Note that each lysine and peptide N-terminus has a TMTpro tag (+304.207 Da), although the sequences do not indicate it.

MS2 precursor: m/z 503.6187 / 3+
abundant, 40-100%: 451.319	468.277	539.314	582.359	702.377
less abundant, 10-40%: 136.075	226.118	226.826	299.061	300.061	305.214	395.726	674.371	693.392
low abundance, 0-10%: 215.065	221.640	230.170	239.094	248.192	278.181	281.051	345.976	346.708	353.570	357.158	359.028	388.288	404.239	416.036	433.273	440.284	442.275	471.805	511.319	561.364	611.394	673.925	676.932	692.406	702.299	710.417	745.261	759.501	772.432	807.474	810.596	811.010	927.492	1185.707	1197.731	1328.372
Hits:
#1 YAYPQMK (99%)
PTMs: only the fixed ones
Precursor error: -0.8 ppm
Intensity explained: 71%
Backbone bonds with an ion: 6 of 6
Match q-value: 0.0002
Interpreted peaks:
451.319	y1
582.359	y2
710.417	y3
807.474	y4
404.239	y4(2+)
468.277	b1
539.314	b2
702.377	b3
927.492	b5
692.406	y3-H2O
693.392	y3-NH3
395.726	y4-NH3(2+)
440.284	a1
511.319	a2
226.118	PQ internal
357.158	PQM internal
136.075	Y immonium
305.214	tag ion

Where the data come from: Organism: Bdellovibrio bacteriovorus HD100. The sample: strain: HD100 and K-12 MG1655; material: cell pellet; genotype: wild type; medium: Ca/HEPES buffer. The digest was prepared with trypsin. MS/MS acquired on Orbitrap Fusion Lumos.